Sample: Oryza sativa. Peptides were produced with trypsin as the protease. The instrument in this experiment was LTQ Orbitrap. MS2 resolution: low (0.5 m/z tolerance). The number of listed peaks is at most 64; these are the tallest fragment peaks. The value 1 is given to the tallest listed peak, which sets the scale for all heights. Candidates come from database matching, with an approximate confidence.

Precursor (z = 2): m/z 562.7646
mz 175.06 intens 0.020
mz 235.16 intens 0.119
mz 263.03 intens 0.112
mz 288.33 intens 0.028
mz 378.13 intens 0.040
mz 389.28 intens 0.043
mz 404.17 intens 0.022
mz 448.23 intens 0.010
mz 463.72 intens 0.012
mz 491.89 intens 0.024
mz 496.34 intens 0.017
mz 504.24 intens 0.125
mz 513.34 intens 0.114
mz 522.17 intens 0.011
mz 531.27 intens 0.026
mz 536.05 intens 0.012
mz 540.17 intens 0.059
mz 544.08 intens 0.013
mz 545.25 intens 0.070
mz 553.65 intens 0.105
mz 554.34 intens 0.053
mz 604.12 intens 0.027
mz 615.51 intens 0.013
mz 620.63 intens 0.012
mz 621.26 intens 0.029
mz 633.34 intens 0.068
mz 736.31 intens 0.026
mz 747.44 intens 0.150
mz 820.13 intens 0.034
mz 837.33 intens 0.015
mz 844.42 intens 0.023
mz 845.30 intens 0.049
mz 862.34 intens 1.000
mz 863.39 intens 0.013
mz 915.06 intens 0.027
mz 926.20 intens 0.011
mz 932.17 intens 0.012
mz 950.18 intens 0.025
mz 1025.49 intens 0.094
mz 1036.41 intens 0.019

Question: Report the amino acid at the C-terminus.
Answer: Arginine, symbol R.

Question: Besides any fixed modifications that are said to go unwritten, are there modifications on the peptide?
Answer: No, none.

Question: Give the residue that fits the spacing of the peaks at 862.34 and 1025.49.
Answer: The residue mass of tyrosine (Y) is 163.06, which matches the gap of 163.15.

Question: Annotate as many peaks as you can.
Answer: 175.06 is y1; 235.16 is a2; 263.03 is b2; 288.33 is y2; 378.13 is b3; 389.28 is y3; 504.24 is y4; 513.34 is y8^2; 553.65 is prec-H2O^2; 604.12 is b5-NH3; 621.26 is b5; 633.34 is y5; 736.31 is b6; 747.44 is y6; 837.33 is b7; 844.42 is y7-H2O; 845.30 is y7-NH3; 862.34 is y7; 863.39 is y7 M+1; 1025.49 is y8

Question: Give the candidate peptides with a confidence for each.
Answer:
1) VYDNEDTLR 99%